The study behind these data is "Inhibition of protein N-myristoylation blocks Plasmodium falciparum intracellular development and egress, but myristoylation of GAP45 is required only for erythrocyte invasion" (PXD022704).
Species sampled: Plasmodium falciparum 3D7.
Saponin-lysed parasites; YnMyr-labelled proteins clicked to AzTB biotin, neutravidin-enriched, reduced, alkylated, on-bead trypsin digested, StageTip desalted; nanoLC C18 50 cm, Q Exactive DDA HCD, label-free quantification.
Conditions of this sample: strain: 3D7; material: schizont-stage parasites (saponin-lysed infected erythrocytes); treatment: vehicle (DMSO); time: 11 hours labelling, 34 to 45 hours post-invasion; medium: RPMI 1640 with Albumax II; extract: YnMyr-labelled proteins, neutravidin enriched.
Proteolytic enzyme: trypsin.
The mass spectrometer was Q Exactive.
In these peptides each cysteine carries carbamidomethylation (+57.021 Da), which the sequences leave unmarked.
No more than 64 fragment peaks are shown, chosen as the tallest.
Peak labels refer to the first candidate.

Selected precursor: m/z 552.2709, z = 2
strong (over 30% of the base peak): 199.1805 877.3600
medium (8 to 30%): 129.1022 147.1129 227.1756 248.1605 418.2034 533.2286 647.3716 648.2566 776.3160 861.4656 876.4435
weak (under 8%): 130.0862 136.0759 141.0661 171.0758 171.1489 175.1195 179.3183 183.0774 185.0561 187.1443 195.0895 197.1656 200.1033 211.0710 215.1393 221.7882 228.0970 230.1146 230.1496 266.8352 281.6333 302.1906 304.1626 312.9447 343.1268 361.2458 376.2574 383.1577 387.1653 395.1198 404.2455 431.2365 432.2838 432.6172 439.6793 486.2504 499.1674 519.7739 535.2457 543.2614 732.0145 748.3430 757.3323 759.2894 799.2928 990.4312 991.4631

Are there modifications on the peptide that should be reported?
Nope.

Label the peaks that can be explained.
[(175.1195, "y_1"), (187.1443, "int(IT-28)"), (199.1805, "a_2"), (215.1393, "int(IT)"), (227.1756, "b_2"), (230.1146, "int(TQ)"), (304.1626, "y_2"), (418.2034, "y_3"), (533.2286, "y_4"), (543.2614, "p-18^2"), (648.2566, "y_5"), (759.2894, "y_6-17"), (776.3160, "y_6"), (877.3600, "y_7"), (990.4312, "y_8")]

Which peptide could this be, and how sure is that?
{"IITQDDNER": 0.99}